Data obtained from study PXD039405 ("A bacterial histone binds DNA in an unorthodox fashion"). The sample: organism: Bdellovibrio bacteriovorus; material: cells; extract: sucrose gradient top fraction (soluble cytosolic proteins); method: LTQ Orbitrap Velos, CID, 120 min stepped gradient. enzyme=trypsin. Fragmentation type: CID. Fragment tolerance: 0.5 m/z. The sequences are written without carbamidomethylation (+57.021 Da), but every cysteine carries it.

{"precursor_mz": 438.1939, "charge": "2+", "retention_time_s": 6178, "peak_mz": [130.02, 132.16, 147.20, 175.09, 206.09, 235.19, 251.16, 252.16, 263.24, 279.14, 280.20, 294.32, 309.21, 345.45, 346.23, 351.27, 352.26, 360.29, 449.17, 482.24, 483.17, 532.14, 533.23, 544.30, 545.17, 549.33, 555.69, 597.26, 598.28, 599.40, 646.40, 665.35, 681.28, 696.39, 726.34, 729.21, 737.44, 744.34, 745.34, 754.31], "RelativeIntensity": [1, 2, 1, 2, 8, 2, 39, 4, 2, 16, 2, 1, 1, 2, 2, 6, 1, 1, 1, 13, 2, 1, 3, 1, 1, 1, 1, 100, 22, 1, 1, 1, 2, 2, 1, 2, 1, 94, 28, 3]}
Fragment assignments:
m/z 351.27: y3 +GFK
m/z 482.24: y4 +M
m/z 597.26: y5 +D
m/z 744.34: y6 +F
m/z 279.14: b2 +MF
m/z 251.16: a2
m/z 352.26: y3 isotope
m/z 483.17: y4 isotope
m/z 598.28: y5 isotope
m/z 745.34: y6 isotope
Assignment: MFDMGFK, probability 0.99
Calculated monoisotopic mass: 874.3717 Da; Error: +1.7 ppm; Matched intensity: 84%; Residues whose order the peaks leave open: G5-K7